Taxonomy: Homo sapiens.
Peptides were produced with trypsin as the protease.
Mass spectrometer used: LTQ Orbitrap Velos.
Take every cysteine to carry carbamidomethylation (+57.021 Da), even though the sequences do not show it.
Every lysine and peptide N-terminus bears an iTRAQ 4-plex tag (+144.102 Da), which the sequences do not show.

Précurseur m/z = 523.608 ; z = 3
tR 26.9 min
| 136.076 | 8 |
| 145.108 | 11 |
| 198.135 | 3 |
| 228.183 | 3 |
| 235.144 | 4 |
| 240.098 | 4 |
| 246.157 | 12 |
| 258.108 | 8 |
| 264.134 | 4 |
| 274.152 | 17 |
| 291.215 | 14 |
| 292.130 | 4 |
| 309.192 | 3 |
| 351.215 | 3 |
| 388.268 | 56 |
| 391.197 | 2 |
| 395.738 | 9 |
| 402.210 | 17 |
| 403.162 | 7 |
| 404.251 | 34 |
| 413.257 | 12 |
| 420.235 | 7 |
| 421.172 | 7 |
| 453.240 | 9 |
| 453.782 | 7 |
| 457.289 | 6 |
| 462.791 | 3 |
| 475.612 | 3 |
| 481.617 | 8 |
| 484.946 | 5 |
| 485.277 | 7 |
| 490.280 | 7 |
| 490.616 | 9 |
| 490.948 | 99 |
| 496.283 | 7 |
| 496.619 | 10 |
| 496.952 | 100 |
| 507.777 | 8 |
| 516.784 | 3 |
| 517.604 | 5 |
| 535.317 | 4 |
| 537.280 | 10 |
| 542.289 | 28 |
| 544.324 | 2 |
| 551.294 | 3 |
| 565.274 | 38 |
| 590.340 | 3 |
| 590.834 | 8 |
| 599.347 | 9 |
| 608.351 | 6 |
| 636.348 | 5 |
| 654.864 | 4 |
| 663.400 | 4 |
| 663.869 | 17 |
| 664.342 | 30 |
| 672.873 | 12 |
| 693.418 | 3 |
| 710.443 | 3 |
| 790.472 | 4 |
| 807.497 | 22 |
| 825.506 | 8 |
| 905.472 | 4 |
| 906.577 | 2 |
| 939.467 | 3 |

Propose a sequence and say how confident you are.
EQYVPPRS(+79.97)PK
Conf.: very high, 99%

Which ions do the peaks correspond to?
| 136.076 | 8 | imm. Y
| 145.108 | 11 | cleaved tag
| 198.135 | 3 | none
| 228.183 | 3 | none
| 235.144 | 4 | none
| 240.098 | 4 | none
| 246.157 | 12 | a1
| 258.108 | 8 | none
| 264.134 | 4 | internal QY-CO
| 274.152 | 17 | b1
| 291.215 | 14 | y1
| 292.130 | 4 | internal QY
| 309.192 | 3 | none
| 351.215 | 3 | internal PPR
| 388.268 | 56 | y2
| 391.197 | 2 | internal QYV
| 395.738 | 9 | none
| 402.210 | 17 | b2
| 403.162 | 7 | none
| 404.251 | 34 | y6-H3PO4 2+
| 413.257 | 12 | none
| 420.235 | 7 | none
| 421.172 | 7 | none
| 453.240 | 9 | y6 2+
| 453.782 | 7 | y7-H3PO4 2+
| 457.289 | 6 | y3-H3PO4
| 462.791 | 3 | none
| 475.612 | 3 | none
| 481.617 | 8 | none
| 484.946 | 5 | none
| 485.277 | 7 | none
| 490.280 | 7 | none
| 490.616 | 9 | none
| 490.948 | 99 | parent-H3PO4 3+
| 496.283 | 7 | none
| 496.619 | 10 | none
| 496.952 | 100 | none
| 507.777 | 8 | b7 2+
| 516.784 | 3 | none
| 517.604 | 5 | parent-H2O 3+
| 535.317 | 4 | y8-H3PO4 2+
| 537.280 | 10 | a3
| 542.289 | 28 | b8-H3PO4 2+
| 544.324 | 2 | none
| 551.294 | 3 | none
| 565.274 | 38 | b3
| 590.340 | 3 | none
| 590.834 | 8 | none
| 599.347 | 9 | y9-H3PO4 2+
| 608.351 | 6 | none
| 636.348 | 5 | a4
| 654.864 | 4 | none
| 663.400 | 4 | none
| 663.869 | 17 | none
| 664.342 | 30 | b4
| 672.873 | 12 | none
| 693.418 | 3 | none
| 710.443 | 3 | y5-H3PO4
| 790.472 | 4 | none
| 807.497 | 22 | y6-H3PO4
| 825.506 | 8 | none
| 905.472 | 4 | y6
| 906.577 | 2 | none
| 939.467 | 3 | none